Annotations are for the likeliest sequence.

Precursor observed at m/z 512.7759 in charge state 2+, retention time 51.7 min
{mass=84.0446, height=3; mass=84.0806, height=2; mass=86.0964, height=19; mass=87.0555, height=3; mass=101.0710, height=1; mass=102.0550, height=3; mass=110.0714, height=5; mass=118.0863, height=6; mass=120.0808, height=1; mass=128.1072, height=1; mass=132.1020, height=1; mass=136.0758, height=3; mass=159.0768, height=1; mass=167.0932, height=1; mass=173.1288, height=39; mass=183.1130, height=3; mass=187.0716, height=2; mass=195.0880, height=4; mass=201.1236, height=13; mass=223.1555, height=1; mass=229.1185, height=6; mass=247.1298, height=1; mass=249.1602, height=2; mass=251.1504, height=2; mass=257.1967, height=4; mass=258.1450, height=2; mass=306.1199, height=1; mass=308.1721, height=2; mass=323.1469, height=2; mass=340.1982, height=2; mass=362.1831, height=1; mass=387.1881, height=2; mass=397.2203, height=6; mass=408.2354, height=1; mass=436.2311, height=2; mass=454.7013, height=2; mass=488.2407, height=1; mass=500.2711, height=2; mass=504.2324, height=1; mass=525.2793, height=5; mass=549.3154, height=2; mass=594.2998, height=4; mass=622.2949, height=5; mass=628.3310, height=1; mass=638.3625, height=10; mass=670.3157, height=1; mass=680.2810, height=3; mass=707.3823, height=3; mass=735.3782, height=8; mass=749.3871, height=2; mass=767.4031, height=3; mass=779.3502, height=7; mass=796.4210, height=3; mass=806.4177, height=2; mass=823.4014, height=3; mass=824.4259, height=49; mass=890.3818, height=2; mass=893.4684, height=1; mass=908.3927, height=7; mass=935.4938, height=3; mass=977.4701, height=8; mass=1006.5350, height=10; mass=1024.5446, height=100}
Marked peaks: 340.1982 is y3 +HLA, 397.2203 is y4 +G, 525.2793 is y5 +Q, 638.3625 is y6 +L, 767.4031 is y7 +E, 824.4259 is y8 +G, 201.1236 is b2 +SL, 258.1450 is b3 +G, 387.1881 is b4 +E, 500.2711 is b5 +L, 628.3310 is b6 +Q, 935.4938 is b9 +GHL, 806.4177 is y8-H2O, 183.1130 is b2-H2O, 173.1288 is a2, 1024.5446 is prec, 159.0768 is int. GE-CO, 167.0932 is int. GH-CO, 187.0716 is int. GE, 195.0880 is int. GH, 223.1555 is int. HL-CO, 251.1504 is int. HL, 308.1721 is int. GHL, 323.1469 is int. QGH, 436.2311 is int. LQGH, 84.0446 is imm. E-H2O, 86.0964 is imm. L/I, 101.0710 is imm. Q, 102.0550 is imm. E, 110.0714 is imm. H
Sequences that fit:
* SLGELQGHLA (high, 99%)
Mods: none | Elemental formula: C44H73N13O15 | Monoisotopic mass: 1023.5349 Da | Precursor error: +2.3 ppm | Cleavages seen: 7 of 9 | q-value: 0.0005 | From protein: Nuclear factor 1 C-type (NFIC, P08651) | Residues: 248-257 | Residues whose order the peaks leave open: S1-L2, H8-L9

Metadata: Sample: Homo sapiens. Sample conditions: run type: fraction series; strain: SK-N-MC expressing HLA-A*02:01; material: cells; health: Ewing sarcoma; treatment: untreated; extract: HLA class I peptides (bb7.2 immunoprecipitation); fraction: 8. Data were acquired on peptides that had not been treated with a protease. Measurements were performed with Orbitrap Fusion as the instrument.